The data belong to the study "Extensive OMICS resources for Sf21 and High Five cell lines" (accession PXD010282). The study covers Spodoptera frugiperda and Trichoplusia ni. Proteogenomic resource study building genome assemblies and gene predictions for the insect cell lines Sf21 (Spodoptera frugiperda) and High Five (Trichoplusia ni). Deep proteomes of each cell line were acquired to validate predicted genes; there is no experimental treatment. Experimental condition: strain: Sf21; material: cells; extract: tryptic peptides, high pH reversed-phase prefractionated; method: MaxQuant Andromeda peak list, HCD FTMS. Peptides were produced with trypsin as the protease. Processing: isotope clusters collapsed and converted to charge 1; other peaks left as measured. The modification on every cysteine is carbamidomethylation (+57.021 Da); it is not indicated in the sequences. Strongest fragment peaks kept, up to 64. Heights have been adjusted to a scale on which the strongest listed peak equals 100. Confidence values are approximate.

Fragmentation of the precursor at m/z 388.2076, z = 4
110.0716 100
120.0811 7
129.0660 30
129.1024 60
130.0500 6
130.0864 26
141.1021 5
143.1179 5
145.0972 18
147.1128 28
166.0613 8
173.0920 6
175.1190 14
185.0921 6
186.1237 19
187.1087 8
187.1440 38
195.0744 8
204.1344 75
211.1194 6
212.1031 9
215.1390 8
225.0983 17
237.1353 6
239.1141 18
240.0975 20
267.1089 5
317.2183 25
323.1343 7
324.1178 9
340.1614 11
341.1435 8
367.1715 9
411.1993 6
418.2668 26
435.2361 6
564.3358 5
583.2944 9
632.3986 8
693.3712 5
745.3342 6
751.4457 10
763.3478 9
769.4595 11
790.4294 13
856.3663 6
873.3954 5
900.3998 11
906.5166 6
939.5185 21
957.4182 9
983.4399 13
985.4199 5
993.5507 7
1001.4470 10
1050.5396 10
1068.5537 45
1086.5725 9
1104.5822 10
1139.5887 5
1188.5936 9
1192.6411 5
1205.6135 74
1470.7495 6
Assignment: QQTAQSHHTLTLGK
Reliability: 0.99
PTMs: none | Cleavages seen: 9 of 13 | Precursor neutral mass: 1548.801 Da
Fragment annotation: imm. H = 110.0716, y2 = 204.1344, y1-H2O = 129.1024, int(TL-CO) = 187.1440, y1 = 147.1128, y1-NH3 = 130.0864, y4 = 418.2668, y3 = 317.2183, b2-NH3 = 240.0975, y2-H2O = 186.1237, b2-H2O = 239.1141, int(TA-CO) = 145.0972, int(SH) = 225.0983, y7 = 769.4595, b8-H2O = 900.3998, b3-H2O = 340.1614, y7-H2O = 751.4457, y10-NH3 = 1104.5822, b9-H2O = 1001.4470, b7-H2O = 763.3478, y6 = 632.3986, y2-NH3 = 187.1087, int(TL) = 215.1390, b3-NH3 = 341.1435, y9 = 993.5507, b4-H2O = 411.1993, y8 = 906.5166, int(TA) = 173.0920, y11 = 1192.6411